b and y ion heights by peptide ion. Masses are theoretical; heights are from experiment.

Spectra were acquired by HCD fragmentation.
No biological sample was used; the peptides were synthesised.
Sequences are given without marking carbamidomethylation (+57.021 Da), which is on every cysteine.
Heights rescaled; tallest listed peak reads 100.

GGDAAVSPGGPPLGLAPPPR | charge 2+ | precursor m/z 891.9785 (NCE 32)
175.119	1	y1
230.077	7	b3
272.172	2	y2
301.114	10	b4
369.224	5	y3
372.151	28	b5
466.277	44	y4
471.220	9	b6
507.808	14	y10^2
536.319	1	y11^2
537.314	10	y5
558.252	8	b7
613.356	23	y13^2
650.398	2	y6
656.872	13	y14^2
707.420	8	y7
769.348	2	b10
917.557	7	y9
1014.609	18	y10
1071.631	8	y11
1128.652	13	y12
1225.705	100	y13
1312.737	59	y14
1317.680	1	b16
1411.806	11	y15
1482.843	2	y16

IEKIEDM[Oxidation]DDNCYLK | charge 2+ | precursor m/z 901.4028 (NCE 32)
147.113	40	y1
243.134	51	b2
260.197	39	y2
371.229	69	b3
423.260	25	y3
484.313	100	b4
583.291	24	y4
610.261	6	b10^2
613.356	29	b5
690.276	10	b11^2
697.334	54	y5
728.383	32	b6
780.339	86	y12^2
812.361	41	y6
844.861	19	y13^2
927.388	26	y7
990.445	6	b8
1074.423	37	y8
1105.472	12	b9
1189.450	47	y9
1219.515	12	b10
1318.493	92	y10
1379.545	11	b11
1431.577	52	y11
1542.609	5	b12
1559.672	11	y12
1655.693	4	b13

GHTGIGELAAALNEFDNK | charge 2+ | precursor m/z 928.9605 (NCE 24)
147.113	17	y1
195.088	100	b2
261.156	63	y2
296.135	54	b3
353.157	24	b4
376.183	21	y3
466.241	79	b5
523.251	37	y4
652.294	51	y5
765.389	56	b8
766.337	37	y6
831.920	13	y16^2
836.426	61	b9
855.908	12	b17^2
879.421	32	y7
900.450	20	y17^2
907.463	70	b10
950.458	57	y8
978.500	45	b11
1021.495	59	y9
1091.584	32	b12
1092.532	70	y10
1205.616	43	y11
1334.659	34	y12
1391.680	99	y13
1504.764	20	y14
1561.786	35	y15
1596.765	33	b16
1662.833	54	y16

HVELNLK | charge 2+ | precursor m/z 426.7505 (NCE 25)
147.113	42	y1
237.135	68	b2
260.197	15	y2
297.156	3	b5^2
366.177	14	b3
374.240	8	y3
479.261	19	b4
487.324	14	y4
593.304	68	b5
616.366	100	y5
706.388	39	b6
715.435	83	y6

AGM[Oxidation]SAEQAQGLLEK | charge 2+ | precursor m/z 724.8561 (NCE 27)
129.066	3	b2
147.113	28	y1
276.101	51	b3
276.155	42	y2
363.133	29	b4
389.239	73	y3
434.170	36	b5
502.324	13	y4
559.345	79	y5
563.213	24	b6
587.309	3	y11^2
660.827	25	y12^2
687.404	46	y6
689.338	12	y13^2
691.272	18	b7
758.441	79	y7
762.309	16	b8
886.499	62	y8
890.367	11	b9
947.389	5	b10
1015.542	100	y9
1060.473	11	b11
1086.579	46	y10
1173.611	73	y11
1302.599	4	b13

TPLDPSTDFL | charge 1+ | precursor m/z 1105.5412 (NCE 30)
199.108	13	b2
279.170	8	y2
312.192	10	b3
427.219	64	b4
611.304	10	b6
679.330	100	y6
794.357	15	y7
827.378	25	b8
974.447	12	b9

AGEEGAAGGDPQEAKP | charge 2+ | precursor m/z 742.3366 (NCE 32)
116.071	15	y1
129.066	25	b2
244.166	37	y2
258.108	66	b3
315.203	14	y3
387.151	24	b4
444.173	16	b5
444.245	13	y4
515.210	29	b6
572.304	4	y5
586.247	21	b7
613.786	2	y13^2
643.268	4	b8
669.357	100	y6
700.290	3	b9
784.384	9	y7
815.317	21	b10
841.405	14	y8
898.427	81	y9
912.369	3	b11
969.464	71	y10
1040.501	24	y11
1097.522	44	y12
1169.471	9	b13
1226.565	8	y13
1240.508	9	b14

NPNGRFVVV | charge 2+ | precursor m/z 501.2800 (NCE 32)
118.086	79	y1
212.103	24	b2
217.155	62	y2
270.138	4	b5^2
326.146	3	b3
343.672	16	b6^2
393.206	27	b7^2
442.741	5	b8^2
444.259	47	y8^2
539.268	15	b5
619.393	4	y5
676.414	75	y6
686.337	32	b6
785.405	73	b7
790.457	100	y7
884.474	28	b8
887.510	18	y8

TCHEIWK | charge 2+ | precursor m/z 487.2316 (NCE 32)
147.113	68	y1
262.086	28	b2
333.192	52	y2
356.692	47	y5^2
399.145	27	b3
436.708	47	y6^2
446.276	25	y3
528.187	74	b4
575.319	35	y4
641.271	60	b5
712.378	100	y5
827.350	11	b6
872.408	14	y6

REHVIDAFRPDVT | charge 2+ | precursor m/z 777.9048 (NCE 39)
110.071	30	imm. H
120.066	4	y1
219.134	4	y2
286.151	17	b2
375.698	30	b6^2
411.217	14	b7^2
423.210	21	b3
431.214	13	y4
522.278	16	b4
562.802	33	b9^2
611.328	6	b10^2
635.362	17	b5
668.841	100	b11^2
718.376	4	b12^2
750.389	94	b6
805.420	51	y7
821.426	21	b7
920.447	12	y8
968.495	17	b8
1033.531	24	y9
1132.600	11	y10
1269.659	12	y11
1398.701	4	y12

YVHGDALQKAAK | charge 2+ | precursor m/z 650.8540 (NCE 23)
147.113	3	y1
218.150	3	y2
263.139	2	b2
289.187	5	y3
400.198	16	b3
519.788	100	y10^2
569.322	6	y11^2
572.246	4	b5
577.801	13	b11^2
658.425	2	y6
729.462	5	y7
844.489	2	y8
884.426	4	b8
901.510	16	y9
1012.521	4	b9
1038.569	7	y10
1083.558	2	b10
1154.595	4	b11

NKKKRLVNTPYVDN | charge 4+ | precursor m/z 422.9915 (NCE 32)
133.061	61	y1
186.124	2	b3^2
243.145	8	b2
248.088	14	y2
361.565	18	b9^3
393.916	26	b10^3
434.298	5	b7^2
491.319	18	b8^2
541.843	100	b9^2
590.370	35	b10^2
671.901	72	b11^2
721.436	2	b12^2
867.589	2	b7
1082.679	2	b9

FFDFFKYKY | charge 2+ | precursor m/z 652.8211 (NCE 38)
182.081	16	y1
295.144	32	b2
310.176	37	y2
410.171	100	b3
448.239	3	y6^2
473.239	18	y3
505.753	1	y7^2
557.239	10	b4
579.287	2	y8^2
601.334	25	y4
748.403	12	y5
895.471	11	y6
995.466	3	b7
1010.498	16	y7
1157.567	4	y8